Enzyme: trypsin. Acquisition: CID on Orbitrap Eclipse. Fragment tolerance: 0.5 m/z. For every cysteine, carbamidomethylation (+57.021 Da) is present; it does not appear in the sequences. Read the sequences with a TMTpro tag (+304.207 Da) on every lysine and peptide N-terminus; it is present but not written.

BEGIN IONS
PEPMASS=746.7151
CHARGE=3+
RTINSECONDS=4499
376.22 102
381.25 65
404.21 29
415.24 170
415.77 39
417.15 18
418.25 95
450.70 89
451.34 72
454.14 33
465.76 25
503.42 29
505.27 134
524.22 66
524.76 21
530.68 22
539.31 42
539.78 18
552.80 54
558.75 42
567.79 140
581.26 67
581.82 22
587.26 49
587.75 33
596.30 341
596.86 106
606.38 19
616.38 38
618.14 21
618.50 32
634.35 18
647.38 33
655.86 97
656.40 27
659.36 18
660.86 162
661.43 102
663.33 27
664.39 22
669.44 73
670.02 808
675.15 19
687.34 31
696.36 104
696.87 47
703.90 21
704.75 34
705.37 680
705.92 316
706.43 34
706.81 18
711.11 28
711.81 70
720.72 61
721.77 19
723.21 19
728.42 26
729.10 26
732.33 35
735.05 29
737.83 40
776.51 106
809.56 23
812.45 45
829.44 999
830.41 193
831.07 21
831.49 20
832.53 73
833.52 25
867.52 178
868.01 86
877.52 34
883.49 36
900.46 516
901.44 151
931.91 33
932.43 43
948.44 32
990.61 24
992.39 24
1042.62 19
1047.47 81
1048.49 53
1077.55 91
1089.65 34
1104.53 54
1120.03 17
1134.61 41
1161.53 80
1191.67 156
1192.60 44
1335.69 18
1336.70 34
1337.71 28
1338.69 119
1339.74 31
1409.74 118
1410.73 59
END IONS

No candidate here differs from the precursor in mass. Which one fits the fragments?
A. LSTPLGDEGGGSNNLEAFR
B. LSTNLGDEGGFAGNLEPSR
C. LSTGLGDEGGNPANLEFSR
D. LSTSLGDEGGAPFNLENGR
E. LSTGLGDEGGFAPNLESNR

Option E.

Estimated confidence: very strong, 99%
Assignments:
  376.22 y(3)
  415.24 y(7)(2+)
  418.25 b(1)
  450.70 y(8)(2+)
  505.27 y(4)
  552.80 y(10)(2+)
  567.79 b(9)(2+)
  581.26 y(11)(2+)
  596.30 b(10)(2+)
  606.38 b(3)
  660.86 b(11)-H2O(2+)
  663.33 b(4)
  670.02 b(11)(2+)
  696.36 b(12)-H2O(2+)
  705.37 b(12)(2+)
  732.33 y(6)
  776.51 b(5)
  812.45 y(7)-NH3
  829.44 y(7)
  830.41 y(7) M+1
  867.52 y(17)(2+) or b(15)(2+)
  883.49 y(8)-NH3
  900.46 y(8)
  901.44 y(8) M+1
  1047.47 y(9)
  1048.49 y(9) M+1
  1077.55 b(8)
  1104.53 y(10)
  1134.61 b(9)
  1161.53 y(11)
  1191.67 b(10)
  1192.60 b(10) M+1
  1338.69 b(11)
  1339.74 b(11) M+1
  1409.74 b(12)
  1410.73 b(12) M+1